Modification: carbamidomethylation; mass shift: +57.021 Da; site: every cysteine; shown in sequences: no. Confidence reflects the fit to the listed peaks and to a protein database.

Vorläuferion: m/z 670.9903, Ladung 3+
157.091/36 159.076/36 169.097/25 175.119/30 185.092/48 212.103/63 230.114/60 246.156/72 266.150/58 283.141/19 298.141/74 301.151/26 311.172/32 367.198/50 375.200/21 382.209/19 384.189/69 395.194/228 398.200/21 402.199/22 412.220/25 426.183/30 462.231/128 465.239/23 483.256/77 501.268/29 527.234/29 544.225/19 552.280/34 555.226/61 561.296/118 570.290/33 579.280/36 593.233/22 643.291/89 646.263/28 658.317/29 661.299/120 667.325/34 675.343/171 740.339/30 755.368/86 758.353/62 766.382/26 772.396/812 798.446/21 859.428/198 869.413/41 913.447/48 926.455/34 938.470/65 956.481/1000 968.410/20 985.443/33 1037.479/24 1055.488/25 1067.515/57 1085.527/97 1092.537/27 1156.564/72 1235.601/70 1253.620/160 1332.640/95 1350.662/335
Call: TGAATVCPPAEPSPNVSEAR (high)
PTMs: only the fixed ones
Elemental formula: C83H135N25O31S
Calculated monoisotopic mass: 2009.9477 Da
Mass error: +0.7 ppm
Bond coverage: 18 of 19
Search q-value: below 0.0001
Source protein: Uncharacterized protein (g.33576, A0A1B6GL70)
Measured neutral mass: 2009.949 Da
Assignments: {"175.119": "y_1", "246.156": "y_2", "375.200": "y_3", "462.231": "y_4", "561.296": "y_5", "675.343": "y_6", "772.396": "y_7", "859.428": "y_8", "956.481": "y_9", "1085.527": "y_10", "1156.564": "y_11", "1253.620": "y_12", "1350.662": "y_13", "159.076": "b_2", "230.114": "b_3", "301.151": "b_4", "402.199": "b_5", "501.268": "b_6", "661.299": "b_7", "758.353": "b_8", "1055.488": "b_11", "658.317": "y_6-NH3", "755.368": "y_7-NH3", "938.470": "y_9-H2O", "1067.515": "y_10-H2O", "1235.601": "y_12-H2O", "667.325": "y_13-NH3++", "212.103": "b_3-H2O", "283.141": "b_4-H2O", "384.189": "b_5-H2O", "483.256": "b_6-H2O", "643.291": "b_7-H2O", "740.339": "b_8-H2O", "1037.479": "b_11-H2O", "169.097": "internal PA", "185.092": "internal PS", "266.150": "internal PPA", "298.141": "internal PAE", "311.172": "internal PNV", "395.194": "internal PPAE", "426.183": "internal CPPA", "579.280": "internal PPAEPS"}

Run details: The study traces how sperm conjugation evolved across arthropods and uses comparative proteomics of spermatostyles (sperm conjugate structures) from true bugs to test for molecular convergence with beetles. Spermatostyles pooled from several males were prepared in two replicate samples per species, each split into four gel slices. Sample details: organism: Cuerna striata; material: spermatostyles (pooled from several males); extract: SDS-PAGE gel slice, in-gel tryptic digest; fraction: gel slice 2. Digestion enzyme: trypsin. Acquisition was done on Orbitrap Fusion Lumos.